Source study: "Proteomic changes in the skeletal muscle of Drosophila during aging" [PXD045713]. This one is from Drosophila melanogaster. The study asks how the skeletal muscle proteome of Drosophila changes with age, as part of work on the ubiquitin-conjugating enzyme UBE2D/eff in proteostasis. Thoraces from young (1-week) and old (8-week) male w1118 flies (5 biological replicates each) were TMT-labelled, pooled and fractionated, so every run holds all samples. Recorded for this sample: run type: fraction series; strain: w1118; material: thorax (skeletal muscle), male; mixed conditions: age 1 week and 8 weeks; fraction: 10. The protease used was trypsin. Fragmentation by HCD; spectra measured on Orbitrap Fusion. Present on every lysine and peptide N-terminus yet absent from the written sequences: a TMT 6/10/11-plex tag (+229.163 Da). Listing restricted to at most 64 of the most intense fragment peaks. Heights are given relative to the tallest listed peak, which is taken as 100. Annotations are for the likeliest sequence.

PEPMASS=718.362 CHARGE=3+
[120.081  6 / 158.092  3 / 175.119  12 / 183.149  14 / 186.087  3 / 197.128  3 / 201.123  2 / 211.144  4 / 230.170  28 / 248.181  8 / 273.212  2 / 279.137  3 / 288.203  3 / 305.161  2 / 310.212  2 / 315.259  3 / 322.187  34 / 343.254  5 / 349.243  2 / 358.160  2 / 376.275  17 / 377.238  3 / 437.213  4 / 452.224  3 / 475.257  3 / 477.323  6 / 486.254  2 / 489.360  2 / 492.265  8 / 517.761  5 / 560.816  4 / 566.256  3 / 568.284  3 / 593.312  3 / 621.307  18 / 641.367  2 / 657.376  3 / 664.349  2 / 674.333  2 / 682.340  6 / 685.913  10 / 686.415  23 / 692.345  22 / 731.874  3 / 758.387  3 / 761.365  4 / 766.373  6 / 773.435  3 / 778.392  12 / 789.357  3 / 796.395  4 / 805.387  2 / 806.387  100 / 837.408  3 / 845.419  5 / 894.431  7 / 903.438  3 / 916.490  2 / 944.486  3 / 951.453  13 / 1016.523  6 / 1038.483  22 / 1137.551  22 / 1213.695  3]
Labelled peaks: 175.119 (y(1)), 322.187 (y(2)), 437.213 (y(3)), 566.256 (y(4)), 766.373 (y(6)), 837.408 (y(7)), 894.431 (y(8)), 951.453 (y(9)), 1038.483 (y(10)), 1137.551 (y(11)), 377.238 (b(1)), 492.265 (b(2)), 621.307 (b(3)), 692.345 (b(4)), 806.387 (b(5)), 903.438 (b(6)), 1016.523 (b(7)), 158.092 (y(1)-NH3), 305.161 (y(2)-NH3), 674.333 (b(4)-H2O), 789.357 (b(5)-NH3), 349.243 (a(1)), 593.312 (a(3)), 664.349 (a(4)), 778.392 (a(5)), 183.149 (int(PI-CO)), 186.087 (int(AN)), 201.123 (int(SI)), 211.144 (int(PI)), 310.212 (int(PIV)), 358.160 (int(IED)), 120.081 (immonium F), 230.170 (intact tag)
ID: FDEANPIVSGGASIEDFR
Confidence: 99%
Matched intensity: 72%
Bond coverage: 16 of 17
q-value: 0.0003
From protein: GH15728p (Dmel\CG13917, Q9W0D3)
Species: Drosophila melanogaster
Observed mass: 2152.064 Da
Residues the ladder does not order: S13-I14